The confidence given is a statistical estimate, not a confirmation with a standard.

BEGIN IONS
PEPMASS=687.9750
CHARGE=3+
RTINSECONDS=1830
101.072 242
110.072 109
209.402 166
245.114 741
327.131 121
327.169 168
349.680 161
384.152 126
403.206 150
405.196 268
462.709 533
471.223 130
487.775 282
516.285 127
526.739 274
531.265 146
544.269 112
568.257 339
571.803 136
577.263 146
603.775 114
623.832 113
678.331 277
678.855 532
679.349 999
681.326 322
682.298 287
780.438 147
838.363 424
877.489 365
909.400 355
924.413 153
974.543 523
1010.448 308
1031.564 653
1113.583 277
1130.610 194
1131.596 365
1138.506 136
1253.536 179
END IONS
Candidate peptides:
* RVQC[Carbamidomethyl]HQDQTAC[Carbamidomethyl]FQGNGR [99%]
Formula: C81H128N32O28S2; Mass error: +0.7 ppm; Explained intensity: 44%; Source protein: Ly6/PLAUR domain-containing protein 5 (LYPD5, Q6UWN5); Location: 153-169; Precursor neutral mass: 2060.903 Da; Residues whose order the peaks leave open: R1-C4, G14-R17
Peak identities:
* 101.072 = Imm-Q
* 110.072 = Imm-H
* 403.206 = y4+
* 405.196 = b6++
* 462.709 = b7++
* 526.739 = b8++
* 531.265 = y5+
* 544.269 = b4+
* 568.257 = b9-H2O++
* 577.263 = b9++
* 603.775 = b10-H2O++
* 678.331 = y6+
* 681.326 = b5+
* 682.298 = prec-NH3+++
* 838.363 = y7+
* 909.400 = y8+
* 924.413 = b7+
* 1010.448 = y9+
* 1138.506 = y10+
* 1253.536 = y11+

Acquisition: Sample species: Homo sapiens. The peptides result from digestion with trypsin. Precursors were fragmented using HCD.